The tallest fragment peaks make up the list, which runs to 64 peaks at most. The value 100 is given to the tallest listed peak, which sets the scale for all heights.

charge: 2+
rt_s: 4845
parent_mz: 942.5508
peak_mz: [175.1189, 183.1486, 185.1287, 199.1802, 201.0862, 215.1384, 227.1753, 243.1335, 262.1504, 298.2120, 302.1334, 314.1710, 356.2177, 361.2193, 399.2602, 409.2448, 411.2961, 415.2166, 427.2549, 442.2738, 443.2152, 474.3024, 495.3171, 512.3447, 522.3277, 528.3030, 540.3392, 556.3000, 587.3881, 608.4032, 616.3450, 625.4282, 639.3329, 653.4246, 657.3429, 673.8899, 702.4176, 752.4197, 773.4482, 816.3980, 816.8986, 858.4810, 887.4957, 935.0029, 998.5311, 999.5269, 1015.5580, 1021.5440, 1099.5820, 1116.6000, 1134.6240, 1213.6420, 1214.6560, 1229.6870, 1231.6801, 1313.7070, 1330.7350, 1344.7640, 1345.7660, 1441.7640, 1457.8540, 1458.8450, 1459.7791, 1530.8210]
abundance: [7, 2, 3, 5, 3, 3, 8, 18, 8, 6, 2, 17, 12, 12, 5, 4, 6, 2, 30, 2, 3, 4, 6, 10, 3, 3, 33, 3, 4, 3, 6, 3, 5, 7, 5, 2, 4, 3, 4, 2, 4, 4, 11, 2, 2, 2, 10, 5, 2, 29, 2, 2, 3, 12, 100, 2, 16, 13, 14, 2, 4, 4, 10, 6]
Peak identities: y1 (175.1189), y7 (858.4810), y8 (1021.5440), y9 (1134.6240), y10 (1231.6801), y10++ (616.3450), y11 (1344.7640), y12 (1457.8540), b2 (227.1753), b3 (356.2177), b4 (427.2549), b5 (540.3392), b6 (653.4246), y10-NH3 (1214.6560), b4-H2O (409.2448), b5-H2O (522.3277), a2 (199.1802), a4 (399.2602), a5 (512.3447), a6 (625.4282), internal AL (185.1287), internal EA (201.0862), internal LE-CO (215.1384), internal LE (243.1335), internal ALL (298.2120), internal LEA (314.1710), y11 13C (1345.7660), y12 13C (1458.8450)
Best match: ILEALLPLYNTNQLLR (99%)
Mods: none
Precursor error: -0.5 ppm
Cleavages seen: 9 of 15
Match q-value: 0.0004
Source protein: ATP synthase gamma chain (atpG, P17253)
Residues: 242-257
Organism: Synechocystis sp.
Neutral mass: 1883.087 Da
Termini: one end was not made by the enzyme
Residues the ladder does not order: N10-L15

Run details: This sample is of Synechocystis sp. PCC 6803 substr. GT-S origin. Experimental condition: treatment: BS3 chemical cross-linking. The proteins were cleaved with trypsin. The instrument in this experiment was Q Exactive HF.